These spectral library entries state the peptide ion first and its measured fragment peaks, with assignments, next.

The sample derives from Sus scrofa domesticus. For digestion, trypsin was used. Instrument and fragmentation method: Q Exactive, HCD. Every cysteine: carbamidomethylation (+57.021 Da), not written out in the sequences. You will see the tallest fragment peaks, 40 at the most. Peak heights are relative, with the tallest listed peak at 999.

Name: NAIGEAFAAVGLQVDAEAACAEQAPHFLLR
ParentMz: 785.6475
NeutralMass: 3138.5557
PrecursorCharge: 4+
mz: [1483.726, 1413.699, 1412.702, 1341.667, 1181.635, 1110.599, 1099.543, 1021.475, 1005.486, 1001.503, 981.555, 899.926, 853.501, 845.417, 842.918, 828.384, 787.496, 782.464, 774.375, 757.356, 742.375, 706.855, 686.314, 671.331, 646.315, 575.195, 548.354, 458.187, 401.286, 361.116, 343.160, 316.112, 299.170, 288.201, 272.124, 263.105, 258.107, 242.148, 232.074, 228.133]
intensity: [194, 237, 195, 411, 218, 374, 66, 76, 76, 164, 322, 166, 437, 146, 72, 74, 79, 999, 78, 198, 186, 186, 90, 72, 64, 159, 203, 74, 190, 67, 154, 215, 593, 92, 79, 224, 70, 162, 88, 67]
assignment: ["y13", "y12 13C", "y12", "y11", "y10", "y9", null, null, null, "b11", "y8", "y16++", "y7", "b9", null, "b9-NH3", null, "y6", "b8", "b8-NH3", "y13++", "y12++", "b7-NH3", "y11++", null, null, "y4", null, "y3", "internal CAE", "internal QVD", "internal DAE", "b3", "y2", "internal AEA", null, "internal EQ", "internal LQ", "internal AC", "internal QV"]
Reliability: confident, 99%

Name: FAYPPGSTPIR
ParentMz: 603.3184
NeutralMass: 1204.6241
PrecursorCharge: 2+
mz: [987.507, 824.457, 807.430, 784.452, 727.405, 630.352, 573.327, 412.732, 364.206, 355.201, 337.152, 267.114, 261.122, 233.128, 219.112, 212.102, 209.103, 201.122, 191.117, 183.149, 175.118, 175.086, 173.127, 158.092, 155.081, 147.112, 136.075, 130.086, 129.102, 127.086, 126.055, 120.080, 110.071, 102.055, 101.071, 98.060, 87.055, 86.097, 84.081, 84.045]
intensity: [55, 510, 41, 59, 797, 172, 38, 913, 496, 63, 47, 43, 75, 146, 313, 41, 47, 46, 235, 38, 239, 43, 40, 41, 61, 146, 999, 82, 288, 42, 43, 501, 267, 41, 72, 39, 42, 449, 200, 106]
assignment: [null, "y8", "y8-NH3", null, "y7", "y6", "y5", "y8++", "y7++", "y7-H2O++", null, null, "internal YP", "internal YP-CO", "b2", null, null, null, "a2", null, "y1", null, null, "y1-NH3", "internal PG", null, "Imm-Y", null, null, "internal PG-CO", null, "Imm-F", null, null, null, null, null, "Imm-L/I", null, null]
Reliability: confident, 99%